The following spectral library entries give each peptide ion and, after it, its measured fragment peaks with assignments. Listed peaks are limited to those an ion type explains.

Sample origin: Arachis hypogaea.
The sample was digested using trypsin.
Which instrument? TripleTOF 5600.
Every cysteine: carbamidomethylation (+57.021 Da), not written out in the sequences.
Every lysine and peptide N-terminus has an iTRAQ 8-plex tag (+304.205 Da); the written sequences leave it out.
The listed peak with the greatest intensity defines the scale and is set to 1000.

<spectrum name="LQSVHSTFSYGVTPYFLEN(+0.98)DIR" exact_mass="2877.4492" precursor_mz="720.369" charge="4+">
<mz_values>110.07 136.07 175.12 288.20 403.23 418.29 518.26 615.37 633.39 647.31 714.44 732.46 760.38 869.52 907.45 938.54 1039.58 1273.67 1511.78</mz_values>
<intensity_values>622 729 517 1000 458 673 340 202 316 223 292 293 329 271 257 265 303 305 294</intensity_values>
<label>"imm(H)" "imm(Y)" "y1" "y2" "y3" "b1" "y4" "b3-18" "b3" "y5" "b4-18" "b4" "y6" "b5" "y7" "b6-18" "b7-18" "b9-18" "b11"</label>
</spectrum>
Assignment confidence: 99%